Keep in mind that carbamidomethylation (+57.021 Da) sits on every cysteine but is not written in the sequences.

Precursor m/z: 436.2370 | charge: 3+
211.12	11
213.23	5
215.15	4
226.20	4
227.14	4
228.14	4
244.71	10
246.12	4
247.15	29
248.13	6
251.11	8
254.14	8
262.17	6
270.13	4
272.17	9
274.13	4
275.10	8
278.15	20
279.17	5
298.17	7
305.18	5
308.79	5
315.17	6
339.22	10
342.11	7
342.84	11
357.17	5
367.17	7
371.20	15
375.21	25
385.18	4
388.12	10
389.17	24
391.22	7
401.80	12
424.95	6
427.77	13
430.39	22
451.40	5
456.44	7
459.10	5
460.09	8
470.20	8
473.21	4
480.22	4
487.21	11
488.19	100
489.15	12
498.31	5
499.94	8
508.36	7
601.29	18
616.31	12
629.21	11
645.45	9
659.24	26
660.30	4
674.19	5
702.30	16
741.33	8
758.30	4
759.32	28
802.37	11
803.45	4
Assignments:
- 278.15: y2
- 391.22: y3
- 488.19: y4
- 244.71: y4^2+
- 616.31: y5
- 308.79: y5^2+
- 802.37: y6
- 451.40: y7^2+
- 508.36: y8^2+
- 470.20: y4-H2O
- 388.12: b3-H2O
- 389.17: b3-NH3
- 487.21: b4-H2O
- 430.39: p-H2O^3+
- 489.15: y4 M+1
- 803.45: y6 M+1
Proposed peptide: QYNVWKPLMK
Estimated probability: 0.99
Competing matches: none
Mods: none
Elemental formula: C62H95N15O14S
Monoisotopic mass: 1305.6904 Da
Precursor mass error: -0.9 ppm
Matched intensity: 39%
Bond coverage: 7 of 9
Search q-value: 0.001
Neutral mass: 1305.689 Da

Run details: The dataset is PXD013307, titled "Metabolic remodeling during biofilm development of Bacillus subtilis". Species: Bacillus subtilis subsp. subtilis NCIB 3610 = ATCC 6051 = DSM 10. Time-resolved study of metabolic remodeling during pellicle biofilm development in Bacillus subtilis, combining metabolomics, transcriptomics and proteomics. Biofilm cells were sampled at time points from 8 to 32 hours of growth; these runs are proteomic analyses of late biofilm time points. Experimental condition: strain: NCIB 3610; material: pellicle biofilm cells; time: 28 h. Peptides were generated by digestion with trypsin. The fragmentation method was HCD. Expect fragment mass errors of up to 0.5 m/z.